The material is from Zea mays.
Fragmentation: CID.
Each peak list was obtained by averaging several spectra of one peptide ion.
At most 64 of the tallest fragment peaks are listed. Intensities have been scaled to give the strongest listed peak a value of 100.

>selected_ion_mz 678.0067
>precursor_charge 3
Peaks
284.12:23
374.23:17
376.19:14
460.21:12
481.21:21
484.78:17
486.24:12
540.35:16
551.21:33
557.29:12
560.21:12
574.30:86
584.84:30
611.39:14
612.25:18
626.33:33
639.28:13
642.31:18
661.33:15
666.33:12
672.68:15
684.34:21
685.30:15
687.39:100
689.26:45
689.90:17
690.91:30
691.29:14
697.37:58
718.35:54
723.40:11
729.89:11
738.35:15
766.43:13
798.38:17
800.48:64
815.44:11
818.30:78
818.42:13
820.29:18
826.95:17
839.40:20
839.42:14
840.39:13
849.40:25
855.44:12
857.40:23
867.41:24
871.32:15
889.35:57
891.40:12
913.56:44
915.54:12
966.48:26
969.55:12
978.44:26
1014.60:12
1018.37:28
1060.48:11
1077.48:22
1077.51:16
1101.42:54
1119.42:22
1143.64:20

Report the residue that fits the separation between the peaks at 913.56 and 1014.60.
Subtraction gives 101.04, which matches the residue mass of threonine (T) (101.05).

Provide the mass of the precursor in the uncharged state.
2030.998 Da, where the mass equals 3 times (m/z − 1.00728).

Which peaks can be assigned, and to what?
374.23,y3+
574.30,y5+
687.39,y6+
800.48,y7+
913.56,y8+
1014.60,y9+
1143.64,y10+
560.21,b5+
689.26,b6+
818.30,b7+
889.35,b8+
1018.37,b9+
1119.42,b10+
557.29,y5-NH3+
871.32,b8-H2O+
1101.42,b10-H2O+
551.21,b10-H2O++

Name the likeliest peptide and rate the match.
HMGSFEEAETLLLEALNK (near certain, 99%)

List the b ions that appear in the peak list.
b5, b6, b7, b8, b9 and b10.

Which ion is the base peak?
You are looking at y6+ at m/z 687.39, which corresponds to the last 6 residues (LEALNK), charge 1+.

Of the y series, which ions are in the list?
y3, y5, y6, y7, y8, y9 and y10.

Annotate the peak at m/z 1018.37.
m/z 1018.37 corresponds to b9+, i.e. the first 9 residues (HMGSFEEAE), charge 1+.